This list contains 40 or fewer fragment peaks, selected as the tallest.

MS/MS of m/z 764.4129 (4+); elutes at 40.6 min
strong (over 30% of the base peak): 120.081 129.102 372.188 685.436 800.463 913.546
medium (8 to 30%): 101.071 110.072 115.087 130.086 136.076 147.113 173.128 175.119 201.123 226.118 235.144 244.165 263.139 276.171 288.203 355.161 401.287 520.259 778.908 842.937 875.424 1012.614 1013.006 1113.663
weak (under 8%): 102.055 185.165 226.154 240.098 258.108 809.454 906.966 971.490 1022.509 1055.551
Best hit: FKPTLSQQQK(+57.02)SPEQQETVLDGNLIIR [very weak, 30%] or anything else [moderate, 70%]
Precursor neutral mass: 3053.622 Da
Identified fragments: y1+ +R 175.119, y2+ +I 288.203, y3+ +I 401.287, y6+ +GNL 685.436, y7+ +D 800.463, y8+ +L 913.546, y9+ +V 1012.614, y10+ +T 1113.663, b2+ +FK 276.171, b13++ 778.908, b14++ +Q 842.937, b15++ +Q 906.966, b16++ +E 971.490, b17-H2O++ 1013.006, int LS-CO 173.128, int LS 201.123, int KP 226.154, int EQ-H2O 240.098, int EQ 258.108, int PEQ 355.161, imm(Q) 101.071, imm(E) 102.055, imm(F) 120.081

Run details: The study's record names Homo sapiens and Mycobacterium tuberculosis H37Rv. Sample conditions: material: exhaled breath condensate; extract: total protein, trypsin digest. The sample was digested using trypsin. Acquisition instrument: Q Exactive HF-X.